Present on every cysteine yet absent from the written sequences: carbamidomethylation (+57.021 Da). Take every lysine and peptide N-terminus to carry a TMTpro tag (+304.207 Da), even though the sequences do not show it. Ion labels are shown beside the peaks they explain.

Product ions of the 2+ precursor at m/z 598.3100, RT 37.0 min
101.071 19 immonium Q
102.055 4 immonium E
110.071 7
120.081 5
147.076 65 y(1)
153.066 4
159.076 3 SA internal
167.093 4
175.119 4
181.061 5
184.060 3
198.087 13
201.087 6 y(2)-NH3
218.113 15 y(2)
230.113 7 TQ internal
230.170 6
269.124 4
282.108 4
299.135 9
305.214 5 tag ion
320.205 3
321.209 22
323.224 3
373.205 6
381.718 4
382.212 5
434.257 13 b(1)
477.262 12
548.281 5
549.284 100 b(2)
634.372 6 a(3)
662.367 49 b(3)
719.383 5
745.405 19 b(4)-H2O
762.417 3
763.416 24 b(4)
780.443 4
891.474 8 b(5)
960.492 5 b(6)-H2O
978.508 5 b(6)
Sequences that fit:
  EDITQSAQ (0.99)
Molecular formula: C43[13C]7H83N11[15N]2O20
Error: +0.1 ppm
Explained intensity: 71%
Backbone bonds with an ion: 7 of 7
Species: Homo sapiens
Termini: one end was not made by the enzyme
Order not shown by the fragments: none

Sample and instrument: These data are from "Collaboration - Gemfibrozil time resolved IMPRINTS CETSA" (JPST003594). The sample comes from Homo sapiens. Recorded for this sample: strain: PC3; fraction: 17. Proteolysis: trypsin. Setup: Q Exactive, HCD.